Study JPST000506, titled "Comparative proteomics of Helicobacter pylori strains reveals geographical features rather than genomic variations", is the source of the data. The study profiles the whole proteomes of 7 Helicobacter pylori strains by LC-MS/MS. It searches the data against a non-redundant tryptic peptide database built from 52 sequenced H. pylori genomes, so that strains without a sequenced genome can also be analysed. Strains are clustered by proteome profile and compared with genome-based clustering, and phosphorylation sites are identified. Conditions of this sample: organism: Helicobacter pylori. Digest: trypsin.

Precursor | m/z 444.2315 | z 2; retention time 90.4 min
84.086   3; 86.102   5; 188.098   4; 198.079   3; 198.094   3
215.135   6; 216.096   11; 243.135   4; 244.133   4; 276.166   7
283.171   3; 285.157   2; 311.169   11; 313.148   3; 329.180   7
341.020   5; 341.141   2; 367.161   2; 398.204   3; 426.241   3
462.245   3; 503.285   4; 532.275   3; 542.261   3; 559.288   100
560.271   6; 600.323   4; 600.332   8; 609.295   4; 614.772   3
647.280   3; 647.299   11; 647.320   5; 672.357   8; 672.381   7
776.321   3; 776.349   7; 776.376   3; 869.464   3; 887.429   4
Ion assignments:
276.166 y2
559.288 y5
672.357 y6
216.096 b2
329.180 b3
426.241 b4
542.261 y5-17
311.169 b3-18
Interpretation: NTIPGETR
Match confidence: fairly confident
Modified residues: none
Calculated monoisotopic mass: 886.4508 Da
Precursor mass error: -2.7 ppm
Explained intensity: 53%
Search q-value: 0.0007
Protein: Serine hydroxymethyltransferase (glyA, P56089)
Position in protein: 342-349
Protein's organism: Helicobacter pylori